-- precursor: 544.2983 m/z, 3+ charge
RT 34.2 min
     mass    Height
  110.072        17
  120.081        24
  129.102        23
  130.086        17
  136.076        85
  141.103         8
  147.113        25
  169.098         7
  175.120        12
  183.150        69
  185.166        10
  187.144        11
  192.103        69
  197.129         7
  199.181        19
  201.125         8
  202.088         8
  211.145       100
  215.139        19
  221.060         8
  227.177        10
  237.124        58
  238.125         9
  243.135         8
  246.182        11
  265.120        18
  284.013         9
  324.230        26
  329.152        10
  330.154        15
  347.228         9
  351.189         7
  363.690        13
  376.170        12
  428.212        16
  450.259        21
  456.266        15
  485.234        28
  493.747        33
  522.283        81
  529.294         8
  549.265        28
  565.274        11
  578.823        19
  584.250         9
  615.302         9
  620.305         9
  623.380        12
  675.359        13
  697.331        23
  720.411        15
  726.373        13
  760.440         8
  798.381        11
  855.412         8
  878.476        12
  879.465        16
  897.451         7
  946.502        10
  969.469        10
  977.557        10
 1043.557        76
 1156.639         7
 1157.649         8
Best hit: YTPLLPGEHYITVK
Chance of being right: 99%
Next best: none
Elemental formula: C78H119N17O21
Theoretical neutral mass: 1629.8766 Da
Precursor mass error: -2.2 ppm
Bonds covered: 9 of 13
Precursor neutral mass: 1629.873 Da
Stretches of unproven order: Y1-T2, P3-L4, G7-E8, Y10-I11
Ions assigned: 136.076 = Y immonium, 522.283 = y9²⁺, 1043.557 = y9, 237.124 = a2, 324.230 = internal-PLL, 147.113 = y1, 697.331 = internal-PGEHYI, 129.102 = y1-H2O, 578.823 = y10²⁺, 265.120 = b2, 110.072 = H immonium, 130.086 = y1-NH3, 456.266 = y12³⁺, 623.380 = y5, 246.182 = y2, 946.502 = y8, 584.250 = internal-PGEHY, 347.228 = y3, 760.440 = y6, 1157.649 = y10 M+1, 1156.639 = y10

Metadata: In terms of species, the sample is from Drosophila melanogaster. The study asks how the ER protein Gore-tex/Osiris23 (Gox) drives nanopore formation in Drosophila olfactory hair cuticle through ER-phagy and endocytosis. Affinity purification mass spectrometry of tagged Gox expressed in S2 cells was used to find interacting proteins, and a PTM analysis mapped Gox ubiquitination sites. Conditions of this sample: strain: Schneider 2 (S2) cells; material: cultured cells; medium: Sf-900II serum-free medium. Peptides were produced with trypsin as the protease.